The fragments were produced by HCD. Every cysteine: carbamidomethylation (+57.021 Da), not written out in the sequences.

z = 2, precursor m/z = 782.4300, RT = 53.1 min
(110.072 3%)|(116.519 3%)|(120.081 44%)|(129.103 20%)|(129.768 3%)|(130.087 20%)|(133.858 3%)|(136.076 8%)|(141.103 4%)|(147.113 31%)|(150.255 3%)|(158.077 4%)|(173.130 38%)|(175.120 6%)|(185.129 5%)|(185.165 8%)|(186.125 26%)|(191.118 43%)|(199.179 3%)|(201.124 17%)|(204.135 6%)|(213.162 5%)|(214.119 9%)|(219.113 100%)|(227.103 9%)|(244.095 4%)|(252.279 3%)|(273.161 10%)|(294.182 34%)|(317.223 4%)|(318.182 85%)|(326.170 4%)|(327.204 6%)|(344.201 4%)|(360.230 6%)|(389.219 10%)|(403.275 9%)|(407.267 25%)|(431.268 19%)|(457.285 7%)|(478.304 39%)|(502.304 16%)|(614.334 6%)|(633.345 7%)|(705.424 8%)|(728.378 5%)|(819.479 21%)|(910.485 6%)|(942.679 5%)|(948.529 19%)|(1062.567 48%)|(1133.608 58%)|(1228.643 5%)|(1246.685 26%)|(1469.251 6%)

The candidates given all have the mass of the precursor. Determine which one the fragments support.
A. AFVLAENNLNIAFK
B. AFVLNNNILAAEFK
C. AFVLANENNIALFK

C = AFVLANENNIALFK. The number of matched b and y ions is 12 for A, 7 for B and 14 for C.

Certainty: almost certain, 99%
Peak identities: b2 = 219.113, b3 = 318.182, y10 = 1133.608, y9 = 1062.567, Imm-F = 120.081, a2 = 191.118, y4 = 478.304, y2 = 294.182, y1 = 147.113, y11 = 1246.685, y3 = 407.267, y7 = 819.479, y1-18 = 129.103, y1-17 = 130.087, b4 = 431.268, y8 = 948.529, b5 = 502.304, a4 = 403.275, internal VL-28 = 185.165, y6 = 705.424, internal FVL = 360.230, internal VL = 213.162, internal LA = 185.129, internal NE = 244.095